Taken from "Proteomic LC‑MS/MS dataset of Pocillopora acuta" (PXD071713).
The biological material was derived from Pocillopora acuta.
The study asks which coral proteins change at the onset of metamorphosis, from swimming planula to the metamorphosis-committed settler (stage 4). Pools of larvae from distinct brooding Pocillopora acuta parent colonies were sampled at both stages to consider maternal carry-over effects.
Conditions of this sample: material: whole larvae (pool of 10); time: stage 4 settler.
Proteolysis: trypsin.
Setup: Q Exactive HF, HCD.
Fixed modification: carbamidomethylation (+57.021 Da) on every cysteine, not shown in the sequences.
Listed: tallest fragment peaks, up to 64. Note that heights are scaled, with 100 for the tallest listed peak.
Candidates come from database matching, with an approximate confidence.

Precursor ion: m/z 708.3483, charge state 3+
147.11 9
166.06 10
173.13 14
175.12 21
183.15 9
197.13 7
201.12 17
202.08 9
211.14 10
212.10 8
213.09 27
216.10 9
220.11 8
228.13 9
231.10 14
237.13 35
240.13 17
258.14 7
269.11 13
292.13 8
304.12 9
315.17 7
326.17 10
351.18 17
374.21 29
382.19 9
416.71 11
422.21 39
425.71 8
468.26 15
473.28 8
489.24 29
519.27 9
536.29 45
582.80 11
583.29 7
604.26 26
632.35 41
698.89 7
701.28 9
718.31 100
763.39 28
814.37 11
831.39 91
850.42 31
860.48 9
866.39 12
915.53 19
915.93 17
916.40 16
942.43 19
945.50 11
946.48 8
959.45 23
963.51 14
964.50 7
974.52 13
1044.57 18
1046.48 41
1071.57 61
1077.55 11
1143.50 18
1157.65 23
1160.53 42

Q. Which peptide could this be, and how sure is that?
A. VHNAPIMSLNSQLNDDAQR
Assignment confidence: 0.99

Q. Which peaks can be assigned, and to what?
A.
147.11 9 n/a
166.06 10 n/a
173.13 14 internal SL-CO
175.12 21 y1
183.15 9 internal PI-CO
197.13 7 n/a
201.12 17 internal SL
202.08 9 internal NS
211.14 10 internal PI
212.10 8 n/a
213.09 27 n/a
216.10 9 internal SQ
220.11 8 n/a
228.13 9 internal LN
231.10 14 n/a
237.13 35 b2
240.13 17 n/a
258.14 7 n/a
269.11 13 n/a
292.13 8 n/a
304.12 9 n/a
315.17 7 internal SLN
326.17 10 n/a
351.18 17 b3
374.21 29 y3
382.19 9 n/a
416.71 11 b8-H2O^2
422.21 39 b4
425.71 8 b8^2
468.26 15 n/a
473.28 8 n/a
489.24 29 y4
519.27 9 b5
536.29 45 n/a
582.80 11 b11^2
583.29 7 n/a
604.26 26 y5
632.35 41 b6
698.89 7 n/a
701.28 9 y6-NH3
718.31 100 y6
763.39 28 b7
814.37 11 y7-NH3
831.39 91 y7
850.42 31 b8
860.48 9 n/a
866.39 12 n/a
915.53 19 n/a
915.93 17 n/a
916.40 16 n/a
942.43 19 y8-NH3
945.50 11 b9-H2O
946.48 8 b9-NH3
959.45 23 y8
963.51 14 b9
964.50 7 n/a
974.52 13 n/a
1044.57 18 n/a
1046.48 41 y9
1071.57 61 n/a
1077.55 11 b10
1143.50 18 y10-NH3
1157.65 23 n/a
1160.53 42 y10

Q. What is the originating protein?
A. SCP domain-containing protein (pdam_00009144, A0A3M6U7Z6, Pocillopora damicornis), residues 502 to 520; number of other genes with the same peptide: 1.

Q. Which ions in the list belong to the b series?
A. b2, b3, b4, b5, b6, b7, b8, b9, b10 and b11.

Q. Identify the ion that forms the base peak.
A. Ion: y6. m/z: 718.31. Corresponds to the last 6 residues (NDDAQR), charge 1+.

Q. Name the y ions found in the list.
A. y1, y3, y4, y5, y6, y7, y8, y9 and y10.